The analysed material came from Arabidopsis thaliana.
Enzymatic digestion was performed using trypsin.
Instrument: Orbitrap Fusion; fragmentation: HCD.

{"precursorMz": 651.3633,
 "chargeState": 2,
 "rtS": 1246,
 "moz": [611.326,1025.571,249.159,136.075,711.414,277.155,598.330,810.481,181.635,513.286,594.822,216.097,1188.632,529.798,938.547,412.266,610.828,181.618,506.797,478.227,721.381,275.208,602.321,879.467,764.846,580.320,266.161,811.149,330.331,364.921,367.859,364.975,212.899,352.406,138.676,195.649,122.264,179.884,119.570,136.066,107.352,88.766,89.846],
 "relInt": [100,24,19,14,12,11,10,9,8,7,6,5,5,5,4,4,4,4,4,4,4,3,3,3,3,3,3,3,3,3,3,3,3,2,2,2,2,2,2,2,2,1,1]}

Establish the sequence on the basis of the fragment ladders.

The precursor has m/z 651.3633 and charge 2+, which gives a neutral mass of 1300.712 Da.

y ions in order from the C-terminus, measured from water plus a proton (19.018):
y2 275.208: +256.190 = possibly K + K
y3 412.266: +137.058 = H
y? 598.330: +186.064 = possibly W, or A + D, or E + G
y? 711.414: +113.084 = L/I
y? 810.481: +99.067 = V
y? 938.547: +128.066 = Q
y? 1025.571: +87.024 = S
y? 1188.632: +163.061 = Y
Last y ion to whole peptide (MH+): 113.09 = L/I

Together the steps give LYSQVL<186.064>H<256.190>, with each open stretch written as its mass. L = Leu or Ile.

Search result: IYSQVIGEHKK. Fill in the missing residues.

186.064 Da is GE, whose residues add up to 186.064.
256.190 Da is KK, whose residues add up to 256.190.
The peptide's calculated mass is 1300.714 Da.

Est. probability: 0.99
Peaks accounted for: {"136.075": "Imm-Y", "216.097": "internal SQ", "249.159": "a2", "266.161": "internal HK", "275.208": "y2", "277.155": "b2", "412.266": "y3", "478.227": "internal YSQV", "513.286": "y9^2", "580.320": "y5-H2O", "594.822": "y10^2", "598.330": "y5", "711.414": "y6", "810.481": "y7", "938.547": "y8", "1025.571": "y9", "1188.632": "y10"}